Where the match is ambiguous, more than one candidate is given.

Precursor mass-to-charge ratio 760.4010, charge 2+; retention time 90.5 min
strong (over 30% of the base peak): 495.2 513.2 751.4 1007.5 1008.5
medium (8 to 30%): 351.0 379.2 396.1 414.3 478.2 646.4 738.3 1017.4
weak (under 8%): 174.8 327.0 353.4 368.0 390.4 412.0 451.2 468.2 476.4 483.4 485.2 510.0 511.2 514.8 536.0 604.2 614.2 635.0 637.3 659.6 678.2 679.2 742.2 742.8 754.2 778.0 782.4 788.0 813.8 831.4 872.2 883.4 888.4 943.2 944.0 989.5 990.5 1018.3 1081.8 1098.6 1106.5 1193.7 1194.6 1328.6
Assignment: GGLVSVPTATTMTER
Match confidence: secure, 99%
Mods: none
Calculated mass: 1518.7712 Da
Mass error: +10.7 ppm
Share of listed intensity explained: 65%
Backbone bonds with an ion: 5 of 14
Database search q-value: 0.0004
From protein: AMP-dependent synthetase and ligase (dsmv_1558, S7U0Q1)
Protein positions: 123-137
Protein's organism: Desulfococcus multivorans
Order taken from the database: G1-V4, P7-A9, T11-R15
Fragment ions: 327.0 [b4]; 396.1 [b5-H2O]; 414.3 [b5]; 485.2 [a6]; 495.2 [b6-H2O]; 513.2 [b6]; 637.3 [y5]; 738.3 [y6]; 751.4 [prec-H2O++]; 782.4 [b9]; 883.4 [b10]; 989.5 [y9-H2O]; 1007.5 [y9]; 1008.5 [y9 isotope]; 1106.5 [y10]; 1193.7 [y11]; 1194.6 [y11 isotope]

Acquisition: In terms of species, the sample is from Desulfococcus multivorans DSM 2059. Sample conditions: strain: 1be1 (DSM 2059); material: cells; extract: whole-cell lysate, tryptic digest (soluble proteins, shotgun). Proteins were cut into peptides with trypsin. Instrument: Bruker Daltonics amaZon series. Fragment tolerance: 0.5 m/z.